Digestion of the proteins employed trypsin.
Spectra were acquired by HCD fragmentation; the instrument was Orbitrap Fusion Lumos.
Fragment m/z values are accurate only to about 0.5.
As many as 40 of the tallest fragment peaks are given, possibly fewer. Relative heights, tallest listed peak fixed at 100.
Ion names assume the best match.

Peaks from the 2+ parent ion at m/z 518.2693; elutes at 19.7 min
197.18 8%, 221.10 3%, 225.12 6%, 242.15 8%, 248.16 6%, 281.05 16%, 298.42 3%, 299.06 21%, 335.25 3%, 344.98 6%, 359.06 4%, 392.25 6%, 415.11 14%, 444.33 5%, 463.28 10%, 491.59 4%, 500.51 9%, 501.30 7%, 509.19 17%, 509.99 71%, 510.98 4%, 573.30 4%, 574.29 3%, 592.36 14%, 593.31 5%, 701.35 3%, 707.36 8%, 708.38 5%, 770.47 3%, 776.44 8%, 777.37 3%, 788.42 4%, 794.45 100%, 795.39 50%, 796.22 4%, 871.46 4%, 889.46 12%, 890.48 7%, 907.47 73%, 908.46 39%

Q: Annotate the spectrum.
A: 794.45: y8 | 907.47: y9 | 795.39: y8+i | 908.46: y9+i | 509.19: precursor-H2O²⁺ | 592.36: y6 | 889.46: b9 | 463.28: y5 | 707.36: y7 | 242.15: b2 | 776.44: y8-H2O | 392.25: y4 | 225.12: b2-NH3 | 248.16: y2 | 593.31: y6+i | 444.33: b4 | 708.38: y7+i | 788.42: b8 | 871.46: b9-H2O | 573.30: b5 | 335.25: y3 | 701.35: b7 | 770.47: b8-H2O

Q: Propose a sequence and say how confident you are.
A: KLSDEAGSTK (99%)

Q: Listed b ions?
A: b2, b4, b5, b7, b8 and b9.